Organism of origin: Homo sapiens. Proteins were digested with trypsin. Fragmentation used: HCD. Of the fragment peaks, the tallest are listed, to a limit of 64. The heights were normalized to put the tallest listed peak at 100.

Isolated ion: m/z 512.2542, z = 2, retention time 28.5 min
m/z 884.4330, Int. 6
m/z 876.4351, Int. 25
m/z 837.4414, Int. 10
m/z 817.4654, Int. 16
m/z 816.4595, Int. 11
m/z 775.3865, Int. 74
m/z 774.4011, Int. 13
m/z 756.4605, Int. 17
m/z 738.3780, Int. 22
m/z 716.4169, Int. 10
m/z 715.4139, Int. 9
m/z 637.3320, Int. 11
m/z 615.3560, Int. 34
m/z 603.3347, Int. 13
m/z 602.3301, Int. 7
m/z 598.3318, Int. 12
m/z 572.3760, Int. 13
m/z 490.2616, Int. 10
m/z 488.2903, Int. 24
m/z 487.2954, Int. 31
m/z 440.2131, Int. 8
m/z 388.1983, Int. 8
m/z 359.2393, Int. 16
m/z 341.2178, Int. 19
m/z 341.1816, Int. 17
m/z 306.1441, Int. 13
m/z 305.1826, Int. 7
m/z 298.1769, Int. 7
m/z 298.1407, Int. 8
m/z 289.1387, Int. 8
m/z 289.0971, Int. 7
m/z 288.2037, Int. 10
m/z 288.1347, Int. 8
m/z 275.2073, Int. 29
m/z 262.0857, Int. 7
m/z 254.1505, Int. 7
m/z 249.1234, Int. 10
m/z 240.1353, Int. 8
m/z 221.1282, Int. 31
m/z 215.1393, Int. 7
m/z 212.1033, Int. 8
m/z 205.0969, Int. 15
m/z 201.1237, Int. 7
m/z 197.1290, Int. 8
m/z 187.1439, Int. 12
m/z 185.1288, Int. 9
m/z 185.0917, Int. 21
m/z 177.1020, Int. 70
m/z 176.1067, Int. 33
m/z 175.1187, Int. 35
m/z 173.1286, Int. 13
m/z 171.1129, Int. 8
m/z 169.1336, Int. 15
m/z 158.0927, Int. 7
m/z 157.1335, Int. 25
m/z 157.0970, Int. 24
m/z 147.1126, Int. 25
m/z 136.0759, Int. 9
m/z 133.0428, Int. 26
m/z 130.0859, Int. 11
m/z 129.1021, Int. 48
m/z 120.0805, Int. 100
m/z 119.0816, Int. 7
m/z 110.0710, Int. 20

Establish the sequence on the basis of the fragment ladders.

The precursor appears at m/z 512.2542 with charge 2+; its neutral mass is 1022.494 Da.

y ions: C-terminus first, starting mass water plus a proton (19.018):
y1 175.1187: +156.1009 = R
y2 288.2037: +113.0850 = L/I
y3 359.2393: +71.0356 = A
y4 487.2954: +128.0561 = Q
y5 615.3560: +128.0606 = Q
y6 775.3865: +160.0305 = C(+57.02)
y7 876.4351: +101.0486 = T
Gap from the last y ion to MH+: 147.07 = F

The matched peptide reads FTC(+57.02)QQALR and has a calculated mass of 1022.497 Da. The mass differences alone cannot distinguish L from I.

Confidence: 0.99
Fragment assignments: 120.0805 imm(F); 775.3865 y6; 175.1187 y1; 615.3560 y5; 221.1282 a2; 487.2954 y4; 133.0428 imm(C(cam)); 876.4351 y7; 359.2393 y3; 598.3318 y5-NH3; 249.1234 b2; 288.2037 y2; 388.1983 y6²⁺; 158.0927 y1-NH3